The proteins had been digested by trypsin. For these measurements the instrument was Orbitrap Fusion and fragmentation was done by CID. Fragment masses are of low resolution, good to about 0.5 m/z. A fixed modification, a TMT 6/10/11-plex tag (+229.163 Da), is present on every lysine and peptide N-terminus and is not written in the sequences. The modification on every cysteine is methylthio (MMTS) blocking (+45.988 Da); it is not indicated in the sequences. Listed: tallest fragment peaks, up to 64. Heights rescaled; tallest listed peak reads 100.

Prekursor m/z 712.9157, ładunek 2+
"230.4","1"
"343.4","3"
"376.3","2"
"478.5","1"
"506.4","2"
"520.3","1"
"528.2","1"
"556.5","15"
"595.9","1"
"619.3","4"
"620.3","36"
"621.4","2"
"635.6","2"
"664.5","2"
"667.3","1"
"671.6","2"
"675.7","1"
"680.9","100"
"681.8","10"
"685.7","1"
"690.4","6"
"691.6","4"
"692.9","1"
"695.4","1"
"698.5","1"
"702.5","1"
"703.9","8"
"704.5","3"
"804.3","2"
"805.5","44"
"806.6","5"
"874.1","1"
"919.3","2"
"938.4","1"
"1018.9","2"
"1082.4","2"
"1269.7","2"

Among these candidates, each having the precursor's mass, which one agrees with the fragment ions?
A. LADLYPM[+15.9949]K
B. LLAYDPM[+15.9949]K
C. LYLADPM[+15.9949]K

Selected: C, LYLADPM[+15.9949]K. Match counts for b and y ions: 6 for A, 6 for B and 9 for C.

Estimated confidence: confident, 99%
Peak identities: 343.4 = b1, 376.3 = y1, 619.3 = b3, 620.3 = y3, 621.4 = y3 isotope, 690.4 = b4, 703.9 = precursor-H2O^2, 805.5 = b5